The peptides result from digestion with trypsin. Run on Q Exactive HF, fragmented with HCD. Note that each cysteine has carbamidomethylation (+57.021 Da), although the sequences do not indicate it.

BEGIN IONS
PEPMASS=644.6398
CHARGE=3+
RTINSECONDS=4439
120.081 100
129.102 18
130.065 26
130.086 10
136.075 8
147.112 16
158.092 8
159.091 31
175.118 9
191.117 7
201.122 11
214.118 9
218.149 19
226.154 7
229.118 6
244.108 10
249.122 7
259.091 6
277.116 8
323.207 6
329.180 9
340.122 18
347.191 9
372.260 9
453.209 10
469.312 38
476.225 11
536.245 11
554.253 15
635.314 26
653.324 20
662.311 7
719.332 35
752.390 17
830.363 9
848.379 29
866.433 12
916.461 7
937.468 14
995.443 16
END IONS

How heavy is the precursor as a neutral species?
1930.898 Da, the result of (m/z minus 1.00728) times 3.

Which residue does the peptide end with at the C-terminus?
K, that is, lysine.

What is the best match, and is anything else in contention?
SDHLTVVNAFEGWEEAK
How sure: high, 99%

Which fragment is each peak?
147.112 y1 +K, 218.149 y2 +A, 347.191 y3 +E, 662.311 y5 +WE, 719.332 y6 +G, 848.379 y7 +E, 995.443 y8 +F, 340.122 b3 +SDH, 453.209 b4 +L, 554.253 b5 +T, 653.324 b6 +V, 752.390 b7 +V, 866.433 b8 +N, 937.468 b9 +A, 129.102 y1-H2O, 130.086 y1-NH3, 201.122 y2-NH3, 329.180 y3-H2O, 830.363 y7-H2O, 536.245 b5-H2O, 635.314 b6-H2O, 214.118 internal-VN, 244.108 internal-GW, 249.122 internal-FE-CO, 259.091 internal-EE, 277.116 internal-FE, 120.081 imm F, 159.091 imm W